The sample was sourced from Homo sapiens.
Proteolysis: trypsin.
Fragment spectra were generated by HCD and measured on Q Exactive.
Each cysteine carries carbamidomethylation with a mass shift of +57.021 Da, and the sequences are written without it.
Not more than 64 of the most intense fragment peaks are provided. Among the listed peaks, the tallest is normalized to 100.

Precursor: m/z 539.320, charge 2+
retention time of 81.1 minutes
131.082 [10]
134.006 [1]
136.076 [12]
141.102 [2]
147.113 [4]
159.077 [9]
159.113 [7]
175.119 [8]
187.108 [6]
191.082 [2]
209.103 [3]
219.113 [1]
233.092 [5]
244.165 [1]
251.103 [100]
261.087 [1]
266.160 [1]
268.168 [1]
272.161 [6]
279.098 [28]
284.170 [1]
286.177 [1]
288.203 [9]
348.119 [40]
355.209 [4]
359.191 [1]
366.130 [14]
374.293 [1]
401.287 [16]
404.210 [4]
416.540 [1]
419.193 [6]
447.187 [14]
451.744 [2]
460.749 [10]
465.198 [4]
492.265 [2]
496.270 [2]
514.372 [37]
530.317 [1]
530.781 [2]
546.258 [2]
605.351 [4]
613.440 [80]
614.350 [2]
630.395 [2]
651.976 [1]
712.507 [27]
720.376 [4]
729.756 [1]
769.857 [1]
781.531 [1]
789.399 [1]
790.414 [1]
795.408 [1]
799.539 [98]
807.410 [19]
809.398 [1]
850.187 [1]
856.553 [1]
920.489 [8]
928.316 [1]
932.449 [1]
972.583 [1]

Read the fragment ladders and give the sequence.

Neutral mass 1076.625 Da (precursor m/z 539.320, 2+).

y fragments, read from the C-terminus, starting with one water and one proton (19.018):
y1 175.119: +156.101 = R
y2 288.203: +113.084 = L/I
y3 401.287: +113.084 = L/I
y4 514.372: +113.085 = L/I
y5 613.440: +99.068 = V
y6 712.507: +99.067 = V
y7 799.539: +87.032 = S
The gap from the last y ion to the whole peptide (MH+) is 278.09, which corresponds to a gap, perhaps D + Y, or F + M, or M + M(+15.99)

Reading the b ions from the N-terminus, with a proton (1.007) as the start:
b2 279.098: +278.091 = a gap, perhaps D + Y, or F + M, or M + M(+15.99)
b3 366.130: +87.032 = S
b4 465.198: +99.068 = V

So far the sequence reads <gap 278.091>SVVLLLR, with masses in place of the unread parts. Any L could be I.

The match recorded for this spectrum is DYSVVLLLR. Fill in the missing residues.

Gap 278.091 -> DY (278.090)
Whole peptide: calculated 1076.623 Da, measured 1076.625.

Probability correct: 99%
Labelled peaks: 136.08 (immonium Y), 159.11 (internal SV-CO), 175.12 (y(1)), 187.11 (internal SV), 251.10 (a(2)), 261.09 (b(2)-H2O), 268.17 (internal SVV-H2O), 279.10 (b(2)), 286.18 (internal SVV), 288.20 (y(2)), 348.12 (b(3)-H2O), 366.13 (b(3)), 401.29 (y(3)), 447.19 (b(4)-H2O), 465.20 (b(4)), 514.37 (y(4)), 530.32 (parent-H2O(2+)), 546.26 (b(5)-H2O), 613.44 (y(5)), 712.51 (y(6)), 781.53 (y(7)-H2O), 799.54 (y(7))